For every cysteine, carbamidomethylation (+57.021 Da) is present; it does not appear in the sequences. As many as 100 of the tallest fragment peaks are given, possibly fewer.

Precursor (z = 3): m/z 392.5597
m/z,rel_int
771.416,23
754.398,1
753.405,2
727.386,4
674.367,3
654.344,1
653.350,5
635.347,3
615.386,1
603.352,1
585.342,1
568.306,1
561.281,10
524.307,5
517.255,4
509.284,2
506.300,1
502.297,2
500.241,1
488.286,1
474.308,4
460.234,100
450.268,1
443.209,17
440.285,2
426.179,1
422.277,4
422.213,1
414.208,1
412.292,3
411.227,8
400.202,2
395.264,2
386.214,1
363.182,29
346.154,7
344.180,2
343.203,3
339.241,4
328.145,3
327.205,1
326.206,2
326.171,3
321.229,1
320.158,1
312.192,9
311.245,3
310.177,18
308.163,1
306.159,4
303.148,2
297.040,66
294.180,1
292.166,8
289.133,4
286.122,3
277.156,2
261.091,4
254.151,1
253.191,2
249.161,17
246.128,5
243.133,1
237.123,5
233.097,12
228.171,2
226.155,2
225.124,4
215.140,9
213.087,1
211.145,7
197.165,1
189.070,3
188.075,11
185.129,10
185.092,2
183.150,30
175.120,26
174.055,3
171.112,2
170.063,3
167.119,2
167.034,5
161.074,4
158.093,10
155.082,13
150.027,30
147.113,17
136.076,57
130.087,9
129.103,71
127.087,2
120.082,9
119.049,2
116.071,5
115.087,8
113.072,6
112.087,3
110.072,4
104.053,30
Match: LYKPITPGMR, confident
PTMs: none
Chemical formula: C54H90N14O13S
Theoretical neutral mass: 1174.6533 Da
Error: +3.4 ppm
Explained intensity: 53%
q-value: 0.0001
Source protein: Large ribosomal subunit protein uL2 (rplB, A0AA87NP29)
Residues: 5-14
Measured neutral mass: 1174.657 Da
Peak labels: imm M (104.05), imm R-NH3 (112.09), internal PG-CO (127.09), imm Y (136.08), internal PG (155.08), y1-NH3 (158.09), internal GM-CO (161.07), y1 (175.12), internal PI-CO (183.15), internal GM (189.07), internal PI (211.15), internal IT (215.14), internal KP (226.16), a2 (249.16), b2 (277.16), internal PGM (286.12), y2-NH3 (289.13), internal YK (292.17), internal PIT-H2O (294.18), y2 (306.16), internal PIT (312.19), internal KPI (339.24), y3-NH3 (346.15), y3 (363.18), y7^2 (386.21), internal KPIT (440.29), y4-NH3 (443.21), y4 (460.23), a4 (474.31), b4 (502.30), y5 (561.28), b5 (615.39), y6 (674.37), y7-H2O (753.41), y7-NH3 (754.40), y7 (771.42)

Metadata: Sample details: organism: Treponema sp. T19; material: cell pellet. Protease used: trypsin. What were the spectra measured on? Q Exactive.